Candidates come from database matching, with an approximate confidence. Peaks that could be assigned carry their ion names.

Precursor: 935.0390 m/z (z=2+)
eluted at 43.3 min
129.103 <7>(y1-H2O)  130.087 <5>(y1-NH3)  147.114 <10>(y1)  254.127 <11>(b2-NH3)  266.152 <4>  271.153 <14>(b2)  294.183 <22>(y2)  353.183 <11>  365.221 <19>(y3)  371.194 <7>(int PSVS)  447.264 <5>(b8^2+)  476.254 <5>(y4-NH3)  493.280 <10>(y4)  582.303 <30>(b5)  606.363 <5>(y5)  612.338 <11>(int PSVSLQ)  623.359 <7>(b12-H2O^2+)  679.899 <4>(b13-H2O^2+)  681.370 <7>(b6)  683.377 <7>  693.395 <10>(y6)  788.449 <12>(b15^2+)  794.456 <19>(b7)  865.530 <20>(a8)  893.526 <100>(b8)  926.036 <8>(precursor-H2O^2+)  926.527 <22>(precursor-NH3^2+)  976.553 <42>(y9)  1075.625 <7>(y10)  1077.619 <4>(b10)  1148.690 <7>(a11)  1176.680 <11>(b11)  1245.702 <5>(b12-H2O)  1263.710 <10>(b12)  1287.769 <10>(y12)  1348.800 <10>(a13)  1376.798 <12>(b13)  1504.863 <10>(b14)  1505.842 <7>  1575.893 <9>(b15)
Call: NRPVDVLVPSVSLQAFK
Est. probability: 99%
Modified residues: none
Chemical formula: C85H141N23O24
Theoretical neutral mass: 1868.0520 Da
Error: +6.1 ppm
Share of listed intensity explained: 95%
Protein match: Carboxypeptidase A4 (CPA4, Q9UI42)
Location: 61-77
Residues the ladder does not order: N1-R2, P3-D5, P9-S10

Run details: Organism: Homo sapiens. The data were collected using HCD fragmentation.